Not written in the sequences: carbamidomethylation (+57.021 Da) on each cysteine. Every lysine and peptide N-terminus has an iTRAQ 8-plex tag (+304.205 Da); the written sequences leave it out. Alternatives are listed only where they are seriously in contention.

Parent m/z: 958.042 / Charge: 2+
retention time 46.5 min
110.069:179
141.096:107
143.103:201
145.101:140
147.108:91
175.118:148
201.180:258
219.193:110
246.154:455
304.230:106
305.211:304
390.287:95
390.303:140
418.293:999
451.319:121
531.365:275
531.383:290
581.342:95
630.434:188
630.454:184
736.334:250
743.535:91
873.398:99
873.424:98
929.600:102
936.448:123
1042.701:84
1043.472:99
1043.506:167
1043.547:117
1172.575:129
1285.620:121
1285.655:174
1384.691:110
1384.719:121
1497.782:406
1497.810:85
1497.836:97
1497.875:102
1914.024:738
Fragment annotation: 110.07 [Imm-H] | 175.12 [y1] | 246.15 [y2] | 305.21 [cleaved tag] | 390.30 [a1] | 418.29 [b1] | 531.38 [b2] | 630.45 [b3] | 736.33 [y6] | 743.54 [b4] | 873.40 [y7] | 929.60 [b6] | 1042.70 [b7] | 1043.51 [y9] | 1285.62 [y11] | 1384.69 [y12] | 1497.78 [y13]
Best hit: ILVIEGLHPMFDAR
Certainty: almost certain, 99%
Calculated monoisotopic mass: 1914.0704 Da; Matched intensity: 53%; Bonds covered: 10 of 13; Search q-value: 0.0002; Organism: Arachis hypogaea; Measured neutral mass: 1914.069 Da; Order taken from the database: P9-D12

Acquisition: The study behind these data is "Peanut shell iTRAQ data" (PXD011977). Taxonomy: Arachis hypogaea. Conditions of this sample: run type: fraction series; material: shell; extract: high-pH reversed-phase peptide fraction; itraq channels: mixed treatment conditions. Proteins were cut into peptides with trypsin. Instrument: TripleTOF 5600.